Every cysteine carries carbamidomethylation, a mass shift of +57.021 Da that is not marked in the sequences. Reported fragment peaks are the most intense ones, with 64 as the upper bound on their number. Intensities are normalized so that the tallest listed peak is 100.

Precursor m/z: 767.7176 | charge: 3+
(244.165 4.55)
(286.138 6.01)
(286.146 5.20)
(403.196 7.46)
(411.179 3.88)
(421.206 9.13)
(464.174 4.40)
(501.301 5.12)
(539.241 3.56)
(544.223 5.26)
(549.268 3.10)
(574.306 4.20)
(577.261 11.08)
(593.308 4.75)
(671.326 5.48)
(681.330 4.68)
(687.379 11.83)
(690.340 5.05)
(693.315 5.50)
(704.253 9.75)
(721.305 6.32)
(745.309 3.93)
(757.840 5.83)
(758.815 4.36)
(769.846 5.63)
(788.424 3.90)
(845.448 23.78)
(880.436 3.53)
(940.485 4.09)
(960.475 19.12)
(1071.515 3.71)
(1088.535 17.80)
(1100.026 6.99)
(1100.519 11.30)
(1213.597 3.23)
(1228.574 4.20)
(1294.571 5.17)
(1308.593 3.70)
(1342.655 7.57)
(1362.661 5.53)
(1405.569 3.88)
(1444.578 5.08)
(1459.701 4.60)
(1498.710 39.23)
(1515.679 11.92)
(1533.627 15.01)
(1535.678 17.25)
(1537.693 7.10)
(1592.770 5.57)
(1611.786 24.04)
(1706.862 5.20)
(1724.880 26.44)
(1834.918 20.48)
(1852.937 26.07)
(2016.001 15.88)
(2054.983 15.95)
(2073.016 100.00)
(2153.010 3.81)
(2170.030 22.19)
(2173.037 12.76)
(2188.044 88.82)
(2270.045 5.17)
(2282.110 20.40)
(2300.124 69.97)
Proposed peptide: LDGYQLIHCLQDGTWEKPK
Assignment confidence: 0.99
Modifications: only the fixed ones
Monoisotopic mass: 2300.1260 Da
Error: +2.2 ppm
Intensity explained: 65%
Observed mass: 2300.131 Da
Order not shown by the fragments: E16-K17, P18-K19
Assignments: 244.165 [y2]; 286.138 [b3]; 411.179 [internal-IHC]; 464.174 [internal-DGYQ]; 501.301 [y4]; 539.241 [internal-HCLQ]; 549.268 [a5]; 577.261 [b5]; 671.326 [b11 2+]; 681.330 [y11 2+]; 687.379 [y5]; 690.340 [b6]; 788.424 [y6]; 845.448 [y7]; 940.485 [b8]; 960.475 [y8]; 1071.515 [y9-NH3]; 1088.535 [y9]; 1100.519 [b9]; 1213.597 [b10]; 1498.710 [y12]; 1611.786 [y13]; 1706.862 [y14-H2O]; 1724.880 [y14]; 1834.918 [y15-H2O]; 1852.937 [y15]; 2016.001 [y16]; 2054.983 [y17-H2O]; 2073.016 [y17]; 2170.030 [y18-H2O]; 2188.044 [y18]

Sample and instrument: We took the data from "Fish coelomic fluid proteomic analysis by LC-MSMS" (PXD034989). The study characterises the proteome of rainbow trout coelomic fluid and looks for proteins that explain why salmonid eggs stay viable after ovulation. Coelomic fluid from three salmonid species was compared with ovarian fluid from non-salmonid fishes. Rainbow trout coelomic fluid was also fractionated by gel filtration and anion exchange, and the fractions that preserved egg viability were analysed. Protease for the digest: trypsin. Spectra were acquired on timsTOF Pro.